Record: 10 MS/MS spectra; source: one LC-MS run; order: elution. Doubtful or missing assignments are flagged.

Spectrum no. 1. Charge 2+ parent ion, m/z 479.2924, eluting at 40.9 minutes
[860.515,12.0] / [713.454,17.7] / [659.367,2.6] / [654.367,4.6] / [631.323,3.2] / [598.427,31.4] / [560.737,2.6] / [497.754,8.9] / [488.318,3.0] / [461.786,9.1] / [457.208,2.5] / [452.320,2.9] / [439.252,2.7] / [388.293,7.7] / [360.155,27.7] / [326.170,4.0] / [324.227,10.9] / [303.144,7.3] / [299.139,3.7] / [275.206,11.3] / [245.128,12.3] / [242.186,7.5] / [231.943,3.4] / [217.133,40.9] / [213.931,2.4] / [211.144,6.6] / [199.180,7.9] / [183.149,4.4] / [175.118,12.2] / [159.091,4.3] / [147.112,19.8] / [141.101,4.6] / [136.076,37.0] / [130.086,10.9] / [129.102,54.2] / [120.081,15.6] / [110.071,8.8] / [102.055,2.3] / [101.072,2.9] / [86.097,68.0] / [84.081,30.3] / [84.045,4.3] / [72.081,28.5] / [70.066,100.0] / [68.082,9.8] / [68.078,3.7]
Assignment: PFDPILKK [secure]
Taxon: Saccharomyces cerevisiae
Fragment assignments: 70.07 is immonium P, 84.08 is immonium K-NH3, 86.10 is immonium L/I, 120.08 is immonium F, 129.10 is y1-H2O+, 130.09 is y1-NH3+, 147.11 is y1+, 183.15 is int PI-CO, 211.14 is int PI, 217.13 is a2+, 242.19 is int LK, 245.13 is b2+, 275.21 is y2+, 324.23 is int PIL, 326.17 is int DPI, 360.16 is b3+, 388.29 is y3+, 439.25 is int DPIL, 452.32 is int PILK, 457.21 is b4+, 598.43 is y5+, 713.45 is y6+, 860.52 is y7+

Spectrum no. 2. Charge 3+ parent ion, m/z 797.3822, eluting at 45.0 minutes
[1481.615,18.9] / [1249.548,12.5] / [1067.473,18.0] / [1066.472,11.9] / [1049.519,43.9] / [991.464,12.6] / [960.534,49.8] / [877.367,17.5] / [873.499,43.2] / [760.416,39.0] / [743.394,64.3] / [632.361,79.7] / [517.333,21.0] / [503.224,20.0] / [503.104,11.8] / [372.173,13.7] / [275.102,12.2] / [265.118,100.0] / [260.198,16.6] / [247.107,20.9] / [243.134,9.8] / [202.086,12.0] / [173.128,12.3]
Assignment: EYSETERPSTSYSLQN[+0.9840]GSILK [probable]
Taxon: Saccharomyces cerevisiae
Fragment assignments: 260.20 is y2+, 265.12 is a2+, 275.10 is b2-H2O+, 517.33 is y5+, 632.36 is y6+, 743.39 is y7-NH3+, 760.42 is y7+, 873.50 is y8+, 877.37 is b7-H2O+, 960.53 is y9+, 1049.52 is y19++, 1249.55 is b11-H2O+

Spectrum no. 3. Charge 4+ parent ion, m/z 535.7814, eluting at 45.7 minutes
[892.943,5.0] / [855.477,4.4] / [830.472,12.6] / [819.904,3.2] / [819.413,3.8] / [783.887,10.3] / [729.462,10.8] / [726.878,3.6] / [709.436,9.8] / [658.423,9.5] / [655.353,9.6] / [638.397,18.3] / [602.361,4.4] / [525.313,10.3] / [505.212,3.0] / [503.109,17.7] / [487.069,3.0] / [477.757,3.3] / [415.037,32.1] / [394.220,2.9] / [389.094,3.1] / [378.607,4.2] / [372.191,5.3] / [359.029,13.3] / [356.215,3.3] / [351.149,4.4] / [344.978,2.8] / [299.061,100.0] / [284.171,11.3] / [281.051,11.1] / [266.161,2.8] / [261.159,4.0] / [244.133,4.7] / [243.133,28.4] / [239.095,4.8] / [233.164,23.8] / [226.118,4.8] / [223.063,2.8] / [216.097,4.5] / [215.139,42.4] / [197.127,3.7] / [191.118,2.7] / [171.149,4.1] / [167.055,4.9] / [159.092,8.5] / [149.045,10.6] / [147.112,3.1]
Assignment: IELFAN[+0.9840]GKDEANQALLQHK [uncertain]; or IELFANGKDEAN[+0.9840]QALLQHK [outside chance]
The fragments leave the site open.
Taxon: Saccharomyces cerevisiae
Fragment assignments (top candidate): 147.11 is y1+, 215.14 is a2+, 243.13 is b2+, 266.16 is y2-H2O+, 284.17 is y2+, 356.22 is b3+, 394.22 is y3-H2O+, 525.31 is y4+, 638.40 is y5+, 709.44 is y6+, 783.89 is y14++, 819.41 is y15++, 892.94 is y16++

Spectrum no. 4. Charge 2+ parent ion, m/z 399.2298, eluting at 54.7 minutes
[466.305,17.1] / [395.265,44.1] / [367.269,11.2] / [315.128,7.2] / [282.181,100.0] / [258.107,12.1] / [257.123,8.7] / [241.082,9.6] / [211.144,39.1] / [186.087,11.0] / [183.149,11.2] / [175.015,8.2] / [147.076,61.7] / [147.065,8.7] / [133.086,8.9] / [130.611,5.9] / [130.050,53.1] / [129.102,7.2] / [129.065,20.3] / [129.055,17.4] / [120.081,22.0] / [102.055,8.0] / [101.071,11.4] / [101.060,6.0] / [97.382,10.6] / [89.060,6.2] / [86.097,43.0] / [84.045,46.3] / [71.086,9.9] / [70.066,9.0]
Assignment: [+26.0157]-IAALAGQQ [probable]
Taxon: Saccharomyces cerevisiae
Fragment assignments: 84.05 is immonium Q-NH3, 86.10 is immonium L/I, 101.07 is immonium Q, 129.07 is y1-H2O+, 130.05 is y1-NH3+, 147.08 is y1+, 183.15 is a2+, 186.09 is int GQ, 211.14 is b2+, 257.12 is y2-H2O+, 258.11 is y2-NH3+, 282.18 is b3+, 315.13 is y3-NH3+, 367.27 is a4+, 395.27 is b4+, 466.31 is b5+

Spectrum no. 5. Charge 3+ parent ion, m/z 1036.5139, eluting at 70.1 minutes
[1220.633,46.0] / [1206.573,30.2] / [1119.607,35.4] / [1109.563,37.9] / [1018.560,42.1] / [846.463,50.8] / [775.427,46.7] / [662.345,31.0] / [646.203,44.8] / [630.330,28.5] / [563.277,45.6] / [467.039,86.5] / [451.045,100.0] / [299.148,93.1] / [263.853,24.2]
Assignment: KISEGEADLYLDQYNFTTTAAIVSSVDR at M+1 [probable]
Taxon: Saccharomyces cerevisiae
Fragment assignments: 563.28 is y5+, 662.35 is y6+, 775.43 is y7+, 846.46 is y8+, 1018.56 is y10+, 1119.61 is y11+, 1220.63 is y12+

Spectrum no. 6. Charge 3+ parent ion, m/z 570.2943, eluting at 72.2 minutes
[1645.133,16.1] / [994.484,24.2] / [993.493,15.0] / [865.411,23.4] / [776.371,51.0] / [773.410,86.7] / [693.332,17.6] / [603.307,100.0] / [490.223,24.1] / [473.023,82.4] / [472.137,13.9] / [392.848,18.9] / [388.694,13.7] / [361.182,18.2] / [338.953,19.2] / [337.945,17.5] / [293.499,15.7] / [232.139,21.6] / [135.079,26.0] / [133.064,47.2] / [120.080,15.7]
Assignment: [+26.0157]-HLGLMDTAAGILEEGR [favoured]
Fragment assignments: 232.14 is y2+, 361.18 is y3+, 388.69 is b7-H2O++, 490.22 is y4+, 603.31 is y5+, 693.33 is b6+, 773.41 is y7+, 776.37 is b7-H2O+, 865.41 is b8+, 993.49 is b10+

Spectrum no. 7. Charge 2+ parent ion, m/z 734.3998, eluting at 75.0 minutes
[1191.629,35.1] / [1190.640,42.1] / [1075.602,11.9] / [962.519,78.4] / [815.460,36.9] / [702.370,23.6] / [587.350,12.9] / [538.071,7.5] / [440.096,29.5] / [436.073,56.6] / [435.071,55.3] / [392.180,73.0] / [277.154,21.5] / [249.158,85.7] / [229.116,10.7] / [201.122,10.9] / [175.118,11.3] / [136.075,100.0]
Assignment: YLDIFIDEAVLR at M+1 [secure]
Taxon: Saccharomyces cerevisiae
Fragment assignments: 136.08 is immonium Y, 175.12 is y1+, 201.12 is int LD-CO, 229.12 is int LD, 249.16 is a2+, 277.15 is b2+, 392.18 is b3+, 587.35 is y5+, 702.37 is y6+, 815.46 is y7+, 962.52 is y8+, 1075.60 is y9+, 1190.64 is y10+

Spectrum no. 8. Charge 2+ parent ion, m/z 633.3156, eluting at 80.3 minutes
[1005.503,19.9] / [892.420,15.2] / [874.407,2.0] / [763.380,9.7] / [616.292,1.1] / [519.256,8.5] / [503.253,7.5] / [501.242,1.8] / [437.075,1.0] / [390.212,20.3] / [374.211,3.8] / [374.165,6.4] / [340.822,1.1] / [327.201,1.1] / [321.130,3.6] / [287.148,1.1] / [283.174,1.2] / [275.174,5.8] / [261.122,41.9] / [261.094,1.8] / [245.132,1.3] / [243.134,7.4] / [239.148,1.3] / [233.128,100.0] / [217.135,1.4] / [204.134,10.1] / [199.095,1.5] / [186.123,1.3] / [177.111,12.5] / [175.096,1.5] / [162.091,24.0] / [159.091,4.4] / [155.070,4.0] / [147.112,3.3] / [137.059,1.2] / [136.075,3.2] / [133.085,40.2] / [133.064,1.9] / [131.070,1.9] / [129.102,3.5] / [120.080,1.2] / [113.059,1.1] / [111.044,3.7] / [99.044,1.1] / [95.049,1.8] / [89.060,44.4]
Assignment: [+26.0157]-AYLEMLEWGK [probable]
Taxon: Saccharomyces cerevisiae
Fragment assignments: 129.10 is y1-H2O+, 136.08 is immonium Y, 147.11 is y1+, 159.09 is immonium W, 186.12 is y2-H2O+, 204.13 is y2+, 217.14 is int ML-CO, 233.13 is a2+, 243.13 is int LE, 245.13 is int ML, 261.12 is b2+, 374.21 is b3+, 390.21 is y3+, 501.24 is y4-H2O+, 503.25 is b4+, 519.26 is y4+, 763.38 is y6+, 874.41 is y7-H2O+, 892.42 is y7+, 1005.50 is y8+

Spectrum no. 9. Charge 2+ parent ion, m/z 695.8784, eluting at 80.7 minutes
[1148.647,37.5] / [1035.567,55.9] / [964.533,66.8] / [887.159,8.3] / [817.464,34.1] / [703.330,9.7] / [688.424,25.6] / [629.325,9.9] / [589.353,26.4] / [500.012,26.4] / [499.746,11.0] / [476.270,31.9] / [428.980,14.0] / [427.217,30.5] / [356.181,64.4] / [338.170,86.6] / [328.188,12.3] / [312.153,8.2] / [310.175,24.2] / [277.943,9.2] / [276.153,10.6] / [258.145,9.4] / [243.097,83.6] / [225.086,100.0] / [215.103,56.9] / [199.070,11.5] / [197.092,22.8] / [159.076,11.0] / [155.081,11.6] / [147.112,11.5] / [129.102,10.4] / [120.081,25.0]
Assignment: [+26.0157]-DTLAFEVLSIEK [probable]
Taxon: Saccharomyces cerevisiae
Fragment assignments: 120.08 is immonium F, 129.10 is y1-H2O+, 147.11 is y1+, 215.10 is a2+, 225.09 is b2-H2O+, 243.10 is b2+, 258.15 is y2-H2O+, 276.15 is y2+, 328.19 is a3+, 338.17 is b3-H2O+, 356.18 is b3+, 427.22 is b4+, 476.27 is y4+, 589.35 is y5+, 688.42 is y6+, 703.33 is b6+, 817.46 is y7+, 964.53 is y8+, 1035.57 is y9+, 1148.65 is y10+

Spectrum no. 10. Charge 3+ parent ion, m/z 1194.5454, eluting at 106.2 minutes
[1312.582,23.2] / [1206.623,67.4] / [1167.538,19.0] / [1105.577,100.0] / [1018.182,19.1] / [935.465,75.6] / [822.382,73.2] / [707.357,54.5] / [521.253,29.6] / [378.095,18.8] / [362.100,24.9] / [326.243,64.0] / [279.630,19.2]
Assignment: LLVVGPEDDEDELMDDVM[+15.9949]DDLTGLLDSVDTTGK at M+1 [outside chance]; or LLVVGPEDDEDELM[+15.9949]DDVMDDLTGLLDSVDTTGK at M+1 [outside chance]
The fragments leave the site open.
Fragment assignments (top candidate): 326.24 is b3+, 362.10 is int MDD, 378.10 is int M[+15.9949]DD, 521.25 is y5+, 707.36 is y7+, 822.38 is y8+, 935.47 is y9+, 1105.58 is y11+, 1206.62 is y12+

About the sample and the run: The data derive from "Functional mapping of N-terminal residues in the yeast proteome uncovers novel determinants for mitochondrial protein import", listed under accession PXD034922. Taxon: Saccharomyces cerevisiae. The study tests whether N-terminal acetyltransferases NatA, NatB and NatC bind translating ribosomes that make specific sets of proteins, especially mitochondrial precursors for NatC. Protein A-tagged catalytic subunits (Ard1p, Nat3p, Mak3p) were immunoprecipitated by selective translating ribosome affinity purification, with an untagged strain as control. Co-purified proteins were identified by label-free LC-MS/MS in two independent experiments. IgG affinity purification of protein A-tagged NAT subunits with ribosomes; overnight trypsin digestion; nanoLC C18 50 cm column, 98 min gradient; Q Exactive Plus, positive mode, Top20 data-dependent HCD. The sample: strain: BY4741; material: cells; genotype: ARD1-protein A tagged; treatment: bait Ard1p (NatA); extract: IgG affinity purification of translating ribosomes (sel-TRAP). Protease used: trypsin. Peptides were fragmented with HCD.